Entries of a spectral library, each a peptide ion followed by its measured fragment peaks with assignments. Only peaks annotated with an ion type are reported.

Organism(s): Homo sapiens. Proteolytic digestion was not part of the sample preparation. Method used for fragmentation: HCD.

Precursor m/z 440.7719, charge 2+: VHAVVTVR
110.072 26 H immonium
143.118 4 internal AV-CO
158.092 2 y1-NH3
171.113 2 internal AV
173.129 13 internal VT-CO
175.119 21 y1
181.108 6 internal HA-CO
201.123 8 internal VT
209.104 12 internal HA
209.140 12 a2
237.135 39 b2
257.161 3 y2-NH3
274.188 3 y2
290.161 3 b3-H2O
308.173 14 b3
358.208 4 y3-NH3
375.236 4 y3
391.238 39 y7^2
474.302 10 y4
573.373 31 y5
644.409 100 y6
781.468 4 y7
Probability correct: 0.99

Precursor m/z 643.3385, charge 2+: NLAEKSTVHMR
175.119 18 y1
200.140 88 a2
201.088 4 internal AE
211.108 3 b2-NH3
228.135 64 b2
240.134 16 internal EK-H2O
258.146 3 internal EK
271.177 2 a3
281.162 3 b3-H2O
282.144 8 b3-NH3
299.172 33 b3
306.161 9 y2
314.173 3 internal LAE
411.188 3 b4-NH3
426.197 3 y3-NH3
428.215 8 b4
429.734 12 y7^2
443.220 18 y3
485.250 10 y8-H2O^2
494.258 10 y8^2
520.775 3 y9-H2O^2
529.775 51 y9^2
539.283 2 b5-NH3
542.287 11 y4
586.317 20 y10^2
625.329 3 b6-H2O
626.310 10 b6-NH3
634.337 8 precursor-H2O^2
634.827 31 precursor-NH3^2
712.351 4 y6-H2O
713.344 5 y6-NH3
730.368 89 y6
825.448 3 b8-H2O
840.447 2 y7-H2O
841.438 3 y7-NH3
843.460 3 b8
858.462 69 y7
969.491 6 y8-H2O
970.480 5 y8-NH3
980.514 3 b9
987.505 77 y8
1041.522 7 y9-NH3
1058.543 100 y9
1111.556 3 b10
Probability correct: 0.99

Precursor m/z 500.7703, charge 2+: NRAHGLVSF
110.071 5 H immonium
120.081 21 F immonium
166.087 41 y1
187.108 12 internal VS
235.108 5 y2-H2O
240.128 10 b4^2
253.118 48 y2
268.638 84 b5^2
271.151 5 b2
325.180 100 b6^2
374.715 29 b7^2
409.227 17 b8-H2O^2
418.231 18 b8^2
479.250 21 b4
536.269 47 b5
621.361 22 a6
649.354 70 b6
720.427 34 a7
748.421 31 b7
817.446 6 b8-H2O
Probability correct: 0.99

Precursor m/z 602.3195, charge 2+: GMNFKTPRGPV
120.081 16 F immonium
189.069 18 b2
303.112 37 b3
377.735 14 y7^2
508.286 24 y9^2
525.316 77 y5
593.809 21 precursor-NH3^2
626.361 100 y6
754.453 82 y7
901.520 31 y8
1015.573 31 y9
Probability correct: 0.99

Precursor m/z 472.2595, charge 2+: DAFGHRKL
110.071 5 H immonium
120.081 83 F immonium
159.077 47 a2
187.071 22 b2
191.118 6 internal AF-CO
219.113 3 internal AF
260.197 5 y2
277.182 14 y4^2
297.181 3 y5-NH3^2
305.694 27 y5^2
334.141 3 b3
351.191 3 internal GHR
370.716 3 y6-NH3^2
379.227 70 y6^2
399.272 3 y3-NH3
406.711 10 b7^2
414.746 28 y7^2
416.297 14 y3
463.252 9 precursor-H2O^2
463.749 17 precursor-NH3^2
479.286 10 internal GHRK
553.357 26 y4
593.351 6 y5-NH3
610.379 100 y5
684.319 4 b6
757.447 55 y6
Probability correct: 0.99